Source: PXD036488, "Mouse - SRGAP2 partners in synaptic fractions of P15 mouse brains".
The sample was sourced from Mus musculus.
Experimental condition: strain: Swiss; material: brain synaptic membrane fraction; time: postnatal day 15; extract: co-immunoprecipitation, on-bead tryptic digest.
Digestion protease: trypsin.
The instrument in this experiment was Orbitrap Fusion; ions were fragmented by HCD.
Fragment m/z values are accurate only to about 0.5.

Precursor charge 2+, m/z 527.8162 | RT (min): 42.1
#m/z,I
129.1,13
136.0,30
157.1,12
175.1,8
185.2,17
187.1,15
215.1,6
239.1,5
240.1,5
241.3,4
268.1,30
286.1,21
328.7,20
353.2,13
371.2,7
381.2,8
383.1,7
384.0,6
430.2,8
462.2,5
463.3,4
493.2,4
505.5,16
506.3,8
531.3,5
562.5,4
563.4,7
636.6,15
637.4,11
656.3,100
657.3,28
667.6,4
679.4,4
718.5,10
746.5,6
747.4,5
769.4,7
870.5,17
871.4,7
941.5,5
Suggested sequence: LATIPEALAR (near certain)
Formula: C47H83N13O14
Theoretical neutral mass: 1053.6182 Da
Matched intensity: 60%
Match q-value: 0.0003
Protein match: Galactose-3-O-sulfotransferase 3 (Gal3st3, P61315)
Fragment matches: 656.3 (y6), 268.1 (b3-H2O), 657.3 (y6 M+1), 286.1 (b3), 328.7 (y6++), 185.2 (b2), 870.5 (y8), 157.1 (a2 or y1-H2O), 381.2 (b4-H2O), 430.2 (y4), 175.1 (y1), 871.4 (y8 M+1), 769.4 (y7), 371.2 (a4), 941.5 (y9), 462.2 (y9-H2O++), 679.4 (b7-NH3)